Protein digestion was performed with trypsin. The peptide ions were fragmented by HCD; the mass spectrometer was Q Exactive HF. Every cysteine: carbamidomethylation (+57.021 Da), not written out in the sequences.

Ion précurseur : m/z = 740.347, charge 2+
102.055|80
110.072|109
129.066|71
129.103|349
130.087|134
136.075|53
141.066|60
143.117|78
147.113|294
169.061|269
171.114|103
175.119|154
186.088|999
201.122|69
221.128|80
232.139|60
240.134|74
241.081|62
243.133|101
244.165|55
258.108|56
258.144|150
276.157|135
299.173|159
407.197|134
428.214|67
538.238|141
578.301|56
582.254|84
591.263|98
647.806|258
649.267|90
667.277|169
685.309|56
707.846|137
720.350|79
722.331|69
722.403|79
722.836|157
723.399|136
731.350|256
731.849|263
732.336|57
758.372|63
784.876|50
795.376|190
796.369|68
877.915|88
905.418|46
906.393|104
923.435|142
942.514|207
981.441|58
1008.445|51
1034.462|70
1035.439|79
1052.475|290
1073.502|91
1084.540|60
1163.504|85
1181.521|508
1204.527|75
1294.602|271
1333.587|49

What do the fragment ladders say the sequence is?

The precursor m/z of 740.347 at charge 2+ translates to a neutral mass of 1478.679 Da.

y ladder, read from the C-terminal end, beginning with water plus a proton (19.018):
y1 147.113: +128.095 = K
y2 276.157: +129.044 = E
y3 407.197: +131.040 = M
y4 538.238: +131.041 = M
y5 667.277: +129.039 = E
y6 795.376: +128.099 = K
y7 923.435: +128.059 = Q
y8 1052.475: +129.040 = E
y9 1181.521: +129.046 = E
y10 1294.602: +113.081 = L/I
Remainder from the last y ion to MH+: 185.08 = a gap, perhaps A + N, or G + Q

b series, read from the N-terminus, starting from a proton (1.007):
b2 186.088: +185.081 = a gap, perhaps A + N, or G + Q
b3 299.173: +113.085 = L/I
b4 428.214: +129.041 = E
b6 685.309: +257.095 = a gap, perhaps C(+57.02) + P, or E + Q
b ion 1073.502: +388.193 = a stretch of undetermined residues
b ion 1204.527: +131.025 = M
b ion 1333.587: +129.060 = E
Beyond the last b ion, up to the whole peptide (MH+, less water): 128.09 = K

The steps fix {185.081}LEEQKEMMEK, where a mass stands for residues that they leave open. L stands for leucine or isoleucine, which have the same mass.

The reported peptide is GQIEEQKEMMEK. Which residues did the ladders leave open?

185.081: GQ, 185.080 by calculation
The whole peptide comes to 1478.675 Da, against 1478.679 measured.

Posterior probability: 99%
Marked peaks: 186.088 -> b2 | 1181.521 -> y9 | 129.103 -> y1-18 | 147.113 -> y1 | 1052.475 -> y8 | 1294.602 -> y10 | 169.061 -> b2-17 | 647.806 -> y10(2+) | 795.376 -> y6 | 667.277 -> y5 | 299.173 -> b3 | 258.144 -> y2-18 | 923.435 -> y7 | 538.238 -> y4 | 276.157 -> y2 | 130.087 -> y1-17 | 407.197 -> y3 | 243.133 -> internal IE | 591.263 -> y9(2+) | 1073.502 -> b9 | 649.267 -> y5-18 | 1163.504 -> y9-18 | 582.254 -> y9-18(2+) | 102.055 -> imm(E) | 1035.439 -> y8-17 | 1204.527 -> b10 | 1034.462 -> y8-18 | 428.214 -> b4 | 685.309 -> b6 | 258.108 -> internal EQ | 1333.587 -> b11 | 905.418 -> y7-18